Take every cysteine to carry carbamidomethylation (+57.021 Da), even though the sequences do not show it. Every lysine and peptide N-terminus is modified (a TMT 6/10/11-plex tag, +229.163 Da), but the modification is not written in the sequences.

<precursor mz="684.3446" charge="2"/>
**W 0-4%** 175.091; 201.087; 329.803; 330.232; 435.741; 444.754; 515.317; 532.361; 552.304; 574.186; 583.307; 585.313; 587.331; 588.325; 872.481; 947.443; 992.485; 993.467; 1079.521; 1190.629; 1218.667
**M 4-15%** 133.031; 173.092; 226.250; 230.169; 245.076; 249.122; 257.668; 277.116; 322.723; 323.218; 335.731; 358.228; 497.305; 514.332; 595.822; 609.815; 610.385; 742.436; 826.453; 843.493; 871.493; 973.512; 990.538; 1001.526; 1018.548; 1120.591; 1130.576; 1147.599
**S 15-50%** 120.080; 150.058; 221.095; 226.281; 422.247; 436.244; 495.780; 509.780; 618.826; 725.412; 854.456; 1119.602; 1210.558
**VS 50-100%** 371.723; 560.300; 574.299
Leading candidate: QRIDEFEAM - 0.99
Formula: C56[13C]4H95N14[15N]O19S | Monoisotopic mass: 1366.6754 Da | Error: -0.5 ppm | Bonds covered: 7 of 8 | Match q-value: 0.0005 | From protein: Radixin (RDX, P35241) | Protein positions: 575-583 | Protein's organism: Homo sapiens | Order not shown by the fragments: I3-D4
Assignments:
ion	m/z
y1	150.058
y2	221.095
b1	358.228
b2	514.332
b4	742.436
b4(2+)	371.723
b5(2+)	436.244
b6	1018.548
b6(2+)	509.780
b7	1147.599
b7(2+)	574.299
b8(2+)	609.815
b2-17	497.305
b3-17	610.385
b4-17	725.412
b5-17	854.456
b6-17	1001.526
a1	330.232
a7	1119.602
EA-28 internal	173.092
EA internal	201.087
DE internal	245.076
EF-28 internal	249.122
EF internal	277.116
imm F	120.080
intact tag	230.169

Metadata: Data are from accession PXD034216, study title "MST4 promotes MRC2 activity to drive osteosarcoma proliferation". This one is from Homo sapiens. Experimental condition: strain: SaOS-2; material: osteosarcoma cells; tmt mix: MST4 overexpression and empty vector control, three replicates each. Digestion of the proteins employed trypsin. The spectra come from Orbitrap Fusion, and fragmentation was by HCD.